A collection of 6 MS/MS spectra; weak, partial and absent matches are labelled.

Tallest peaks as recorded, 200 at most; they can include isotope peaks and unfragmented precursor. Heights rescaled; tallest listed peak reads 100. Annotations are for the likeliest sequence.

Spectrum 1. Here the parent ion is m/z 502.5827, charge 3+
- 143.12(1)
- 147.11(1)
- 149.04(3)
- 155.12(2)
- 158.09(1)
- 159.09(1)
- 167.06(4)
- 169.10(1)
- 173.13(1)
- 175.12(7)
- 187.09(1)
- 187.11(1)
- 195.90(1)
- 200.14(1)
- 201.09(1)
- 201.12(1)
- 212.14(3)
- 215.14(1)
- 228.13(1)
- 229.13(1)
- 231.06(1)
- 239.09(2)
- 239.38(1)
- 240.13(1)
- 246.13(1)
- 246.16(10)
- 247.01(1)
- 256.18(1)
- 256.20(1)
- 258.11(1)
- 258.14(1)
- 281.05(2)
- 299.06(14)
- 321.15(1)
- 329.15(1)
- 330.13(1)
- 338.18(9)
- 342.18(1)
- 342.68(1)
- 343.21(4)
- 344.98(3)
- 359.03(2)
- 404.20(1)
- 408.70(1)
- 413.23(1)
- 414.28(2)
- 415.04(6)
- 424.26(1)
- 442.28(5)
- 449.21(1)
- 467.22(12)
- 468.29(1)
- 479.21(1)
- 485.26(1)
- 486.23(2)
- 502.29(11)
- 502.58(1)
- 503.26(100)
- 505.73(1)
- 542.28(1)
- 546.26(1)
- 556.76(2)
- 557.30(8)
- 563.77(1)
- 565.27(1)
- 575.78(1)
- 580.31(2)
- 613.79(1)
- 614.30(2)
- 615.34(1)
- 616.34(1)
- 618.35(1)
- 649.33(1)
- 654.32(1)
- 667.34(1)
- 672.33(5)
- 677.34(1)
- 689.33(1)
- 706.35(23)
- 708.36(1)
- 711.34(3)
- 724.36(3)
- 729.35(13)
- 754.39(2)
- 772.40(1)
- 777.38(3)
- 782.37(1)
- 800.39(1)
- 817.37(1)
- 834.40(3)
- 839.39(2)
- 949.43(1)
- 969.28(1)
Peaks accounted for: y1-NH3 158.09, internal VS-H2O 169.10, y1 175.12, internal VS 187.11, internal DD 231.06, internal GS[Dehydrated]I 240.13, b2 256.18, y2-NH3 321.15, internal VDD 330.13, y2 338.18, b3 343.21, y8-H2O^2 408.70, a4 414.28, b4-H2O 424.26, b4 442.28, y3-H2O 449.21, y3 467.22, p^3 502.58, b5 557.30, b12-H2O^2 575.78, y4 580.31, y5 649.33, b6-H2O 654.32, b6 672.33, y6-NH3 689.33, y6 706.35, b7-H2O 711.34, b7 729.35, a8 772.40, y7 777.38, b8-H2O 782.37, b8 800.39, y8-NH3 817.37, y8 834.40, b9-H2O 839.39, y9 949.43
Match: RVSVDDGAGS[Dehydrated]IEYR, probability 0.40; alternatively something else, probability 0.60

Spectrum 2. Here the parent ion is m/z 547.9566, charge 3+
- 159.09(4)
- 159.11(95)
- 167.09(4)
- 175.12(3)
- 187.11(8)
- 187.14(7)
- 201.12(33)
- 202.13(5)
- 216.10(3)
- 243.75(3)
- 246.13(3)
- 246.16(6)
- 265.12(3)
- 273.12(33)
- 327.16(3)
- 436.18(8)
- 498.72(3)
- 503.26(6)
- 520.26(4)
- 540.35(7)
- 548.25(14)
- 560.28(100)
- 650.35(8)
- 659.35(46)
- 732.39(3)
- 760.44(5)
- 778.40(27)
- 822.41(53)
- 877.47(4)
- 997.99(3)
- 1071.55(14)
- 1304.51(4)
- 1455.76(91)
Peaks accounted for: a2 159.11, y1 175.12, b2 187.11, internal VT 201.12, internal VT iso1 202.13, internal TN 216.10, y6-H2O 659.35, y7 778.40, y8 877.47, y9 1071.55, y13 1455.76
Match: SVGVVEH[Carbamidomethyl]VTSLTNSR, probability 0.40; alternatively something else, probability 0.60

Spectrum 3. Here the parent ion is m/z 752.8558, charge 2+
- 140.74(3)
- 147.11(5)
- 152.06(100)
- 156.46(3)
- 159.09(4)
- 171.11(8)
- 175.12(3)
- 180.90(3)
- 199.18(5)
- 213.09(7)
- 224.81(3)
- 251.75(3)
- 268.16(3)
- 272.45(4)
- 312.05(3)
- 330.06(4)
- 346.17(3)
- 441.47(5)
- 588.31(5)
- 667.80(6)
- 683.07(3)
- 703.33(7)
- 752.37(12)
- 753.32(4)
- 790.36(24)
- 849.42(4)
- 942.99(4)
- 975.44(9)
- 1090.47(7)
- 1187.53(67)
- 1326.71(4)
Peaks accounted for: b2 171.11, y1 175.12, internal PD 213.09, y5 588.31, y12^2 667.80, y6 703.33, y7 790.36, y9 975.44, y10 1090.47, y11 1187.53
Match: VAFPDNASN[Deamidated]NDLAR, probability 0.90; alternatively VAFPDNASNN[Deamidated]DLAR, probability 0.05
Same sequence; the site is what is uncertain.
Elemental formula: C63H97N19O24
Cleavages seen: 8 of 13
Residues whose order the peaks leave open: V1-A2, N6-A7, N10-A13

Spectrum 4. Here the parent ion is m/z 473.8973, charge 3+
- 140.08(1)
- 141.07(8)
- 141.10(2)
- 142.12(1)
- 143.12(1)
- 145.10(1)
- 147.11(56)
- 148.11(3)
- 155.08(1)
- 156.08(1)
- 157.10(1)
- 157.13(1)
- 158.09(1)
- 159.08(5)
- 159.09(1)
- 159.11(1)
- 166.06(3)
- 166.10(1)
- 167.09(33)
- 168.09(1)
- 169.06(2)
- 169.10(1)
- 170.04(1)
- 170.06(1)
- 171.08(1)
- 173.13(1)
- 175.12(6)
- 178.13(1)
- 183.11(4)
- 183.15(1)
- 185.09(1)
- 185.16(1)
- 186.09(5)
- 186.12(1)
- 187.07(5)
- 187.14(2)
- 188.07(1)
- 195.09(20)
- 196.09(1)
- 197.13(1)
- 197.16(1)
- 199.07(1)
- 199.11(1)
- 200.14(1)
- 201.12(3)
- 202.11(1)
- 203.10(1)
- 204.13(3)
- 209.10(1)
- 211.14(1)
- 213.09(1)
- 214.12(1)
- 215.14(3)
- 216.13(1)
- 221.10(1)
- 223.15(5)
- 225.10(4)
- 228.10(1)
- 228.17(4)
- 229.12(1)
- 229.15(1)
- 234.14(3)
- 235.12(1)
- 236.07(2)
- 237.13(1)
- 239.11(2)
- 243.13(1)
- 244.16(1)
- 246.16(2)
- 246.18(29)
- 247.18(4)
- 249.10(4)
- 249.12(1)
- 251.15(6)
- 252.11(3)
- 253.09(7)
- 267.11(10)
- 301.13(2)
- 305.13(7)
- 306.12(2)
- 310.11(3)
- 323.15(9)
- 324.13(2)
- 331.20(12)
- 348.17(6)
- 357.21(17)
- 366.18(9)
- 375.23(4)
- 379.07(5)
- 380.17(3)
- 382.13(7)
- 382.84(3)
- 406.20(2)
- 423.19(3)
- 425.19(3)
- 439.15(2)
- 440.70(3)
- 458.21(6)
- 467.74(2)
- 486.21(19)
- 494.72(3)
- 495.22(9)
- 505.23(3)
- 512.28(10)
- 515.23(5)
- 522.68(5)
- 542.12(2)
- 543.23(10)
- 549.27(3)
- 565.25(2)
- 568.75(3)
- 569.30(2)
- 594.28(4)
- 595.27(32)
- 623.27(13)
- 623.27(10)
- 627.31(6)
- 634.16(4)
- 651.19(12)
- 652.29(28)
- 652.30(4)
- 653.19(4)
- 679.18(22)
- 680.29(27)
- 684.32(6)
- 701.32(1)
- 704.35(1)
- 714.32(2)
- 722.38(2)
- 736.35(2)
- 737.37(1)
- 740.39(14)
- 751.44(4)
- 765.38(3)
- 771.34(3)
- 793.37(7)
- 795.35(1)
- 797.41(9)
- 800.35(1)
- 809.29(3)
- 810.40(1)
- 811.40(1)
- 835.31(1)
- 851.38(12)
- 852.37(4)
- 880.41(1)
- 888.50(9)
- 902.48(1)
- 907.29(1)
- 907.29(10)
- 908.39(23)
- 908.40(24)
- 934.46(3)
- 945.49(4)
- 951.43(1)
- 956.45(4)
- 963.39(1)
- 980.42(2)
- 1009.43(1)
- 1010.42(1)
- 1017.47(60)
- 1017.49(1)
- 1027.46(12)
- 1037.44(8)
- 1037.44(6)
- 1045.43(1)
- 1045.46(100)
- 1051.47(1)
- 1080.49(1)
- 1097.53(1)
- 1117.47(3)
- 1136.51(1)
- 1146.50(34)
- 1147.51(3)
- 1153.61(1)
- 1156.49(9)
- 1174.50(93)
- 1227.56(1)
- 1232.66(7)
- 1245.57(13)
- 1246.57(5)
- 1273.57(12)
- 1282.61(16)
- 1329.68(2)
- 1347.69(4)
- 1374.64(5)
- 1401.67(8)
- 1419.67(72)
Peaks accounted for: y1 147.11, y1 iso1 148.11, internal GQ-CO 158.09, a2 167.09, a2 iso1 168.09, internal GQ 186.09, b2 195.09, b2 iso1 196.09, internal LD-CO 201.12, internal DH-CO 225.10, y2-H2O 228.17, internal LD 229.12, y2-NH3 229.15, internal HE-CO 239.11, y2 246.18, y2 iso1 247.18, internal HE-H2O 249.10, internal DH 253.09, internal HE 267.11, b3-H2O 305.13, b3-NH3 306.12, b3 323.15, y3-H2O 357.21, internal LDH 366.18, y3 375.23, internal DHE 382.13, internal H[Carbamidomethyl]LD 423.19, a4 458.21, y7^2 467.74, b4 486.21, internal LDHE 495.22, y4 512.28, internal GQYH[Carbamidomethyl] 543.23, y8^2 549.27, y5 627.31, a5 652.29, b5 680.29, y6-H2O 722.38, y6 740.39, b6 793.37, b7 908.40, y7 934.46, a8 1017.47, b8 1045.46, y8 1097.53, a9 1146.50, a9 iso1 1147.51, b9-H2O 1156.49, b9 1174.50, a10 1245.57, a10 iso1 1246.57, b10 1273.57, y10 1282.61, p 1419.67
Match: HGQYH[Carbamidomethyl]LDHEVK, probability 0.75; alternatively something else, probability 0.25

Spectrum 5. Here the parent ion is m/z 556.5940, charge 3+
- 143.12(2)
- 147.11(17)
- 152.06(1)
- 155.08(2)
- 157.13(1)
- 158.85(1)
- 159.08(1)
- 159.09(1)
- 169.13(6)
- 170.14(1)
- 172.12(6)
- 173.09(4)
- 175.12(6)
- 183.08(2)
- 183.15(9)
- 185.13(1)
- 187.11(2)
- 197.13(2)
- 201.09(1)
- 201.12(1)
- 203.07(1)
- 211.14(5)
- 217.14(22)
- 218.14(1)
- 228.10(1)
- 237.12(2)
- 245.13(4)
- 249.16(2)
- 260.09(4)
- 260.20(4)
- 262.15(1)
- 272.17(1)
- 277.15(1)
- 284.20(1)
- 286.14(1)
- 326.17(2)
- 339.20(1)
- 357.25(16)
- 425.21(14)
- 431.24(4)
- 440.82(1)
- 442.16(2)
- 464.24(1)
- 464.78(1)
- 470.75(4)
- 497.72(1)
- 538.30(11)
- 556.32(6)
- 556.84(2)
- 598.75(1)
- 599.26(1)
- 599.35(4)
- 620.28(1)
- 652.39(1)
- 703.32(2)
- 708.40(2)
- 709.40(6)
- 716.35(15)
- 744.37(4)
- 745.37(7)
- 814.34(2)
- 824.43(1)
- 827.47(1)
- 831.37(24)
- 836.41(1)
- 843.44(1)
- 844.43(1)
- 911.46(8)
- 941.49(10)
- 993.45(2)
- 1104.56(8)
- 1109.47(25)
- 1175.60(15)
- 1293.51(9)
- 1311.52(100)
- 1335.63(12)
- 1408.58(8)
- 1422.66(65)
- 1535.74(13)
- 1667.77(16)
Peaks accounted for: y1 147.11, internal PI-CO 183.15, internal DS 203.07, internal PI 211.14, y2 260.20, internal DPI 326.17, y3 357.25, b7^2 497.72, b9^2 598.75, b5 716.35, b6-NH3 814.34, b6 831.37, b8 1109.47, b10-H2O 1293.51, b10 1311.52, b11 1408.58, p 1667.77
Match: [Formyl]-RRPYDDYDSDPIK, probability 0.85; alternatively something else, probability 0.15
Elemental formula: C72H106N20O26
Cleavages seen: 8 of 12
Residues whose order the peaks leave open: R1-D5

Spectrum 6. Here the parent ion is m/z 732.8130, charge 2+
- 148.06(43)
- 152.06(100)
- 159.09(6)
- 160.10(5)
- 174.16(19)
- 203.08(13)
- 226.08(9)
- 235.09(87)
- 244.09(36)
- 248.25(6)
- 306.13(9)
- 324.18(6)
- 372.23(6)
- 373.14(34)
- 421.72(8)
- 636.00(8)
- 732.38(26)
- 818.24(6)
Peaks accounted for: y1 148.06, internal MA 203.08, b2-H2O 226.08, y2 235.09, b2 244.09, y3 306.13, b3 373.14
Match: NEEIGN[Deamidated]GDVVMASE, probability 0.70; alternatively something else, probability 0.30

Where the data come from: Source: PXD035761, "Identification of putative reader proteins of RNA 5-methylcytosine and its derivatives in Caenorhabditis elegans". Source organism: Caenorhabditis elegans. RNA pulldown study to find proteins that read 5-methylcytosine (m5C) and its oxidised derivatives (hm5C, hm5Cm, f5C) in C. elegans. Biotinylated RNA baits carrying modified cytosines in single-strand, double-strand and loop contexts were incubated with whole-worm lysates from gravid adults, with beads-only and unmodified-C baits as controls, in biological triplicate. Cleavage enzyme: trypsin. The measurements were made on Q Exactive. The peak lists were processed by MaxQuant, which moves fragments of known charge to their 1+ m/z.